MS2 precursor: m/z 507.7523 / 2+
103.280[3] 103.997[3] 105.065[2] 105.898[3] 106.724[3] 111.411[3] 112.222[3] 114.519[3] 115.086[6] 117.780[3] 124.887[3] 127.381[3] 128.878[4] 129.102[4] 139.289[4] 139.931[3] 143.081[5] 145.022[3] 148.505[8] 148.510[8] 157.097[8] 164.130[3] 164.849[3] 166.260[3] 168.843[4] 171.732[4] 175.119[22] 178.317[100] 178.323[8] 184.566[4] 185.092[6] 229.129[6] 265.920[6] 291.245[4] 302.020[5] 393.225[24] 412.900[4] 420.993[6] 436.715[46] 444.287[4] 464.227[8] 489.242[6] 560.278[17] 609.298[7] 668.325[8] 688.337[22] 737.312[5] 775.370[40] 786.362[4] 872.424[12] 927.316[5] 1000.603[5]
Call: AAPSQAANER 0.99
Mods: none | Chemical formula: C40H67N15O16 | Mass error: +1.0 ppm | Share of listed intensity explained: 36% | Bonds covered: 6 of 9 | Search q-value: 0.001 | Precursor neutral mass: 1013.490 Da | Order not shown by the fragments: A7-E9
Annotated peaks:
115.086 a2
143.081 b2
175.119 y1
436.715 y8++
489.242 y4
560.278 y5
688.337 y6
775.370 y7
872.424 y8

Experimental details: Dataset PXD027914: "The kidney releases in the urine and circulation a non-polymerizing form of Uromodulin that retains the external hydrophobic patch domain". The sample: organism: Homo sapiens; method: Orbitrap Fusion Lumos, trypsin digest, EThcD. The digest was prepared with trypsin. How were the ions fragmented? By HCD.